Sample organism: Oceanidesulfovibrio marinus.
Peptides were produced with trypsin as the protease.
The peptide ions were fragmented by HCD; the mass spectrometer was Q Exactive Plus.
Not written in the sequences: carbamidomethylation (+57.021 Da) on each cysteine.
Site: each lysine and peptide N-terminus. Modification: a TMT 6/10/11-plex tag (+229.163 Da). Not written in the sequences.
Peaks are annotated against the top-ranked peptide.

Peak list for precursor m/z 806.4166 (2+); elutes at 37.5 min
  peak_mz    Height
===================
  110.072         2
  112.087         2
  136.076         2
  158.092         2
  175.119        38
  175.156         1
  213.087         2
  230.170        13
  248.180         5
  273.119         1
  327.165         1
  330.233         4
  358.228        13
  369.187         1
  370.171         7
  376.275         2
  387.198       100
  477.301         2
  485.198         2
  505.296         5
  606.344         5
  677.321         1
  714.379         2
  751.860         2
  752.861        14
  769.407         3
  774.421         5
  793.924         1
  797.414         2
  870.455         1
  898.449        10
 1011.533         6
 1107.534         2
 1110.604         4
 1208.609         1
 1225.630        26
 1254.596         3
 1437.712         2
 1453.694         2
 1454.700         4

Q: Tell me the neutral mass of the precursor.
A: The neutral mass is 1610.819 Da, from (m/z − 1.00728) × 2.

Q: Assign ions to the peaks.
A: 175.119 y(1) +R; 387.198 y(3) +PD; 714.379 y(6) +IVD; 1107.534 y(9) +TYE; 1254.596 y(10) +F; 358.228 b(1) +Q; 505.296 b(2) +F; 606.344 b(3) +T; 769.407 b(4) +Y; 898.449 b(5) +E; 1011.533 b(6) +I; 1110.604 b(7) +V; 1225.630 b(8) +D; 1437.712 b(10) +PD; 158.092 y(1)-NH3; 273.119 y(2)-NH3; 369.187 y(3)-H2O; 370.171 y(3)-NH3; 485.198 y(4)-NH3; 1208.609 b(8)-NH3; 330.233 a(1); 477.301 a(2); 870.455 a(5); 797.414 p-H2O²⁺; 213.087 internal DP; 112.087 imm R-NH3; 136.076 imm Y; 230.170 whole tag

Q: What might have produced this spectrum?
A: QFTYEIVDPDR, firm

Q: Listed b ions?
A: b1, b2, b3, b4, b5, b6, b7, b8 and b10.

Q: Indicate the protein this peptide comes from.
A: ABC-type uncharacterized transport system domain-containing protein (E8L03_16260, A0ABX6NJS9), residues 86 to 96; it is shared, with other genes numbering 1.